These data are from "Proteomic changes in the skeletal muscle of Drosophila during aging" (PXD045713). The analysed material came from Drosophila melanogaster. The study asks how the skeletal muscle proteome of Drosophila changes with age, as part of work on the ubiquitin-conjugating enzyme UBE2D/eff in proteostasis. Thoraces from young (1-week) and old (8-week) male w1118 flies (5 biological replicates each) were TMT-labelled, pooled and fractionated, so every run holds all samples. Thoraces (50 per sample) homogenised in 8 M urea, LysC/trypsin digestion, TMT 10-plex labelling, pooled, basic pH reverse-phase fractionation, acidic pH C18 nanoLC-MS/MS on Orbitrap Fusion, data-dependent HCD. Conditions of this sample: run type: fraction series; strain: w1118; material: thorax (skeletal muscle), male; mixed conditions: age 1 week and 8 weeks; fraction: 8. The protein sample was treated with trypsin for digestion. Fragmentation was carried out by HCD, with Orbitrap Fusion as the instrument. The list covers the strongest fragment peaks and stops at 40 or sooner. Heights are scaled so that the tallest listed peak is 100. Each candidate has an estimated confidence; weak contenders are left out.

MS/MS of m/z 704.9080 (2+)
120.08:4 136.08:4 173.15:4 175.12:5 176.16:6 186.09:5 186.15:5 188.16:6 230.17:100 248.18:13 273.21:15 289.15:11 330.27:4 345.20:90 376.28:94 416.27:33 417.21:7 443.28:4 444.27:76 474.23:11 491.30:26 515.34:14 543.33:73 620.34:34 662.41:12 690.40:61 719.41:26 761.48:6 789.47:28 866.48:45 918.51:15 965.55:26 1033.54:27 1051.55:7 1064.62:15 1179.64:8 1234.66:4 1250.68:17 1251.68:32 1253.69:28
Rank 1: [+229.1629]-DVVFVEDK[+229.1629] - secure, 99%
Mods: a TMT 6/10/11-plex tag on the N-terminus and a TMT 6/10/11-plex tag on K8
Precursor error: -0.1 ppm
Explained intensity: 80%
Neutral mass: 1407.801 Da
Order not fixed by the main ion series: none
Matched peaks: tag ion 230.17 | y1 376.28 | b1 345.20 | b2 444.27 | b3 543.33 | b4 690.40 | y5 866.48 | y3 620.34 | a2 416.27 | b5 789.47 | b7 1033.54 | y2 491.30 | y4 719.41 | y6 965.55 | b6 918.51 | y7 1064.62 | a3 515.34 | a4 662.41 | a5 761.48 | imm F 120.08